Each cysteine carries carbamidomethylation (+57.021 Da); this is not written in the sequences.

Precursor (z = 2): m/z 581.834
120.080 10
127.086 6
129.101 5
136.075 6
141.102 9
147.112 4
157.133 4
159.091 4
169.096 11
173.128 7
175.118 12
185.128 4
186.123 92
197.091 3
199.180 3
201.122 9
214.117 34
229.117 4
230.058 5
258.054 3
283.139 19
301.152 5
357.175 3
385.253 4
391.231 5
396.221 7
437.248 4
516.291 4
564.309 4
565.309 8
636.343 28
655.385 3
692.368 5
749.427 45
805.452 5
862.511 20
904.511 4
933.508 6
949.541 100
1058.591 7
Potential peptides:
- NVSIIAQYVR (confidence 99%)
PTMs: none
Theoretical neutral mass: 1161.6506 Da
Bonds covered: 7 of 9
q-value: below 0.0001
Protein: Structural maintenance of chromosomes protein 4 (smc-4, Q20060)
Protein's organism: Caenorhabditis elegans
Stretches of unproven order: N1-V2, Y8-V9
Peak assignments: 136.075 (immonium Y); 157.133 (internal-IA-CO); 173.128 (internal-SI-CO); 175.118 (y1); 185.128 (internal-IA); 186.123 (a2); 197.091 (b2-NH3); 201.122 (internal-SI); 214.117 (b2); 283.139 (b3-H2O); 301.152 (b3); 396.221 (b4-H2O); 437.248 (y3); 516.291 (y9-NH3++); 565.309 (y4); 636.343 (y5); 749.427 (y6); 862.511 (y7); 949.541 (y8)

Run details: Species: Caenorhabditis elegans. Recorded for this sample: material: embryos; treatment: heat stress (26 °C); extract: GFP-Trap immunoprecipitation. Protease used: trypsin. Tandem mass spectra were obtained on Orbitrap Exploris 480 by means of HCD fragmentation.